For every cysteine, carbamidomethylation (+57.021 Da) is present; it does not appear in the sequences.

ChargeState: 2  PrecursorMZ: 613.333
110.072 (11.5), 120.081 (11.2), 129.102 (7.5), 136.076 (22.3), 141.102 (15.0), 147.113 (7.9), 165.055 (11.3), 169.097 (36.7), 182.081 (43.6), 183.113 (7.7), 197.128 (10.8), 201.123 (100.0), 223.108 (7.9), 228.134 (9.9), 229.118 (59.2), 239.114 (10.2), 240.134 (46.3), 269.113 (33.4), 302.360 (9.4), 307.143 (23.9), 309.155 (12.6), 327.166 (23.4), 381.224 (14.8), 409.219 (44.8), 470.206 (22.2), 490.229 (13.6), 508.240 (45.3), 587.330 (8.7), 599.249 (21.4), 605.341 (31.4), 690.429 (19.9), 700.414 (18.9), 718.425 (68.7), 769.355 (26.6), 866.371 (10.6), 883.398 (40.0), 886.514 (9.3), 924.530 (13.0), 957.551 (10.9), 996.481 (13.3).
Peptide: HTGIPVIPAASY (confident)
Modifications: none | Share of listed intensity explained: 50% | Precursor neutral mass: 1224.651 Da | Termini: one end was not made by the enzyme
Peak identities:
110.07 immonium H
136.08 immonium Y
182.08 y1
239.11 b2
240.13 internal PAA
269.11 y2
327.17 internal PAAS
381.22 a4
409.22 b4
490.23 y5-H2O
508.24 y5
587.33 b6-H2O
605.34 b6
690.43 a7
700.41 b7-H2O
718.43 b7
886.51 b9
957.55 b10

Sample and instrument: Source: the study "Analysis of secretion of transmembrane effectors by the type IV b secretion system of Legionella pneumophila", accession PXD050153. Taxon: Legionella pneumophila. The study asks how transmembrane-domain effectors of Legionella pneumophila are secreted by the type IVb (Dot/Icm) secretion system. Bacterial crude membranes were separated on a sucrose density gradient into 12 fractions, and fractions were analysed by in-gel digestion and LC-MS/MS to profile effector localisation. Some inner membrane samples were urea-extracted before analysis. Sucrose gradient membrane fractionation into 12 fractions, optional 8 M urea extraction, SDS-PAGE, in-gel trypsin/chymotrypsin digestion; Easy-nLC 1200 reversed phase 57 or 87 min gradient, Q Exactive HF data-dependent HCD. The digesting enzyme was trypsin. The peptide ions were fragmented by HCD.